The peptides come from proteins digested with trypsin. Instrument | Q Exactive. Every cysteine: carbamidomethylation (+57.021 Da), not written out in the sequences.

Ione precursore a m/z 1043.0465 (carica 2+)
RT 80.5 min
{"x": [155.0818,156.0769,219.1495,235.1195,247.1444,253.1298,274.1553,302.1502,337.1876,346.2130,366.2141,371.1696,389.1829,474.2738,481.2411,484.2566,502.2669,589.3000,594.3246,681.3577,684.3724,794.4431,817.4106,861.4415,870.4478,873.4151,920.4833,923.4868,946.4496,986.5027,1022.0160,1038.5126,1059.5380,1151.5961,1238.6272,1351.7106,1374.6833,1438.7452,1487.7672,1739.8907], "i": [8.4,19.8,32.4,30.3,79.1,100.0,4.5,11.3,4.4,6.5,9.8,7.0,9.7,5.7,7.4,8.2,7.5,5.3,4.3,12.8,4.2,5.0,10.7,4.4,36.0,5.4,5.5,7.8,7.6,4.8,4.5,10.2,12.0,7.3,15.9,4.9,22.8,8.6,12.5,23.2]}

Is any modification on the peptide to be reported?
No.

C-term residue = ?
Histidine (H).

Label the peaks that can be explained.
y1 +H: 156.0769
y2 +P: 253.1298
y3 +I: 366.2141
y4 +D: 481.2411
y5 +L: 594.3246
y6 +S: 681.3577
y7 +I: 794.4431
y8 +E: 923.4868
y9 +D: 1038.5126
y10 +L: 1151.5961
y11 +S: 1238.6272
y12 +L: 1351.7106
y13 +S: 1438.7452
y16 +PGF: 1739.8907
y16(2+): 870.4478
b2 +VF: 247.1444
b3 +V: 346.2130
y2-H2O: 235.1195
y16-H2O(2+): 861.4415
a2: 219.1495
int PG: 155.0818
int PGF: 302.1502
int PGFS: 389.1829
int PGFSL: 502.2669
int PGFSLS: 589.3000

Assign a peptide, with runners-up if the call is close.
VFVPGFSLSLDEISLDIPH, 99%

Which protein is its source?
5'-deoxynucleotidase plu3092 (plu3092, Q7N2I4), residues 179 to 197.

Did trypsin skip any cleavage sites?
No.

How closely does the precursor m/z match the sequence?
The error is -2.2 ppm relative to the theoretical m/z of 1043.0488.

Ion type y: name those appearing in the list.
y1, y2, y3, y4, y5, y6, y7, y8, y9, y10, y11, y12, y13 and y16.